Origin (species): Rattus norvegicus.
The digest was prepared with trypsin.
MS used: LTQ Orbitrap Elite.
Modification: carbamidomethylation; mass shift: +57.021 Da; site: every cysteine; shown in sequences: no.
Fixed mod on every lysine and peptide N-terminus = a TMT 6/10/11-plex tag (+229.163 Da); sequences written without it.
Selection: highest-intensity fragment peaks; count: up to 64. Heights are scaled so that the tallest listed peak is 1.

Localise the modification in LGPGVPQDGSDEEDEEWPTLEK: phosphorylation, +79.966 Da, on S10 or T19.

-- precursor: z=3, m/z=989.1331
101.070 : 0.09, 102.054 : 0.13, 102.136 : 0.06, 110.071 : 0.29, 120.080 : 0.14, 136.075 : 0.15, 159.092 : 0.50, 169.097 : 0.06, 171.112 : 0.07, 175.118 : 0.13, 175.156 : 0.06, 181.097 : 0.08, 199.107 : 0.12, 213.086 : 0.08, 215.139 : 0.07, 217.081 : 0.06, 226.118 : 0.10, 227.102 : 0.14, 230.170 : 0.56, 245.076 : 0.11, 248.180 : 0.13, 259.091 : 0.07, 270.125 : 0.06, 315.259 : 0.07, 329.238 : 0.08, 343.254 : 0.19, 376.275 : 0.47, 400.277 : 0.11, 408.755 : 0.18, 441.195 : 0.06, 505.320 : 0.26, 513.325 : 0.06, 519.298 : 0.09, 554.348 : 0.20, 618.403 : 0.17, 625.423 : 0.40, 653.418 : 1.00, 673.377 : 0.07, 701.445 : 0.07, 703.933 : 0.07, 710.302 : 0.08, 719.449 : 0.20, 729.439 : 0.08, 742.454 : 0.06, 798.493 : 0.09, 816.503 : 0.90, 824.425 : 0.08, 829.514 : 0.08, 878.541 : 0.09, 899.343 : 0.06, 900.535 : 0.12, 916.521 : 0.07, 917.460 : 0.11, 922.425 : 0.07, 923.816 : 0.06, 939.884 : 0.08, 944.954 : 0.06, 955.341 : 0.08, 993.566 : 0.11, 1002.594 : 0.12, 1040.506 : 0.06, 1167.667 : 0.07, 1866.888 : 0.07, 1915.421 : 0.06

The modification must be on S10, not on T19, to fit y5²⁺ at 408.755, y4 at 719.449 and y5 at 816.503. It sits on S10: LGPGVPQDGS[Phospho]DEEDEEWPTLEK.

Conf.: 0.99
Explained peaks:
* 376.275 = y1 +K
* 505.320 = y2 +E
* 618.403 = y3 +L
* 719.449 = y4 +T
* 816.503 = y5 +P
* 408.755 = y5²⁺
* 1002.594 = y6 +W
* 343.254 = b1 +L
* 400.277 = b2 +G
* 554.348 = b4 +PG
* 653.418 = b5 +V
* 878.541 = b7 +PQ
* 993.566 = b8 +D
* 701.445 = y4-H2O
* 798.493 = y5-H2O
* 315.259 = a1
* 625.423 = a5
* 171.112 = internal PT-CO
* 181.097 = internal PT-H2O
* 199.107 = internal PT
* 215.139 = internal TL
* 217.081 = internal DE-CO
* 226.118 = internal PQ
* 245.076 = internal DE
* 259.091 = internal EE
* 101.070 = Q immonium
* 102.054 = E immonium
* 159.092 = W immonium
* 230.170 = whole tag